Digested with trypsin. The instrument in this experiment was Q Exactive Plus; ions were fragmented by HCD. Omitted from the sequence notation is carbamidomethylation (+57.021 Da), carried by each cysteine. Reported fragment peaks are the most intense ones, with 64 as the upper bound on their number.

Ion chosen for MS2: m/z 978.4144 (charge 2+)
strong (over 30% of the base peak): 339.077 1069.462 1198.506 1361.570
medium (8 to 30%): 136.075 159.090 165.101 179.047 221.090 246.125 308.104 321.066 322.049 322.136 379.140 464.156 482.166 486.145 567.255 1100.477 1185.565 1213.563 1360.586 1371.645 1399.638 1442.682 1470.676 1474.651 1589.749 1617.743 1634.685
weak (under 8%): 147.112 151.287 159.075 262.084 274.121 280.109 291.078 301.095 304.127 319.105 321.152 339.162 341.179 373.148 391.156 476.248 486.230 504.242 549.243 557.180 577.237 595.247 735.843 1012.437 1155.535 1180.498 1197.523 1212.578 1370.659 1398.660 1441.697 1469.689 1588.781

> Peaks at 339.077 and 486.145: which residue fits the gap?
The gap amounts to 147.068; the matching residue is phenylalanine (F) at residue mass 147.068.

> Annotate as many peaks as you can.
  339.077 y2
  1361.570 y10
  1069.462 y8
  1198.506 y9
  308.104 internal-FC
  136.075 Y immonium
  1470.676 b12
  1474.651 y11
  1589.749 a13
  1399.638 b11
  179.047 y1
  1617.743 b13
  1371.645 a11
  1442.682 a12
  321.066 y2-H2O
  486.145 y3
  1100.477 b9
  221.090 b2
  1213.563 b10
  1634.685 y12
  567.255 a5
  246.125 internal-CI-CO
  379.140 internal-AFC
  1185.565 a10
  322.136 b3
  464.156 b4-H2O
  482.166 b4
  159.090 W immonium
  304.127 b3-H2O
  262.084 internal-TC
  557.180 y4
  577.237 b5-H2O
  274.121 internal-CI
  319.105 internal-GTC
  1012.437 y7
  280.109 internal-FC-CO
  735.843 b12²⁺
  301.095 internal-GTC-H2O
  595.247 b5
  159.075 internal-GT

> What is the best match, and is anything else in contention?
YGTCIYQ[Deamidated]GRLWAFCC, probability 0.98

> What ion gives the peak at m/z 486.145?
That's y3 at m/z 486.145, in other words the last 3 residues (FCC), charge 1+.

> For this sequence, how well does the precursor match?
The mass error is -1.1 ppm, as the calculated m/z is 978.4155.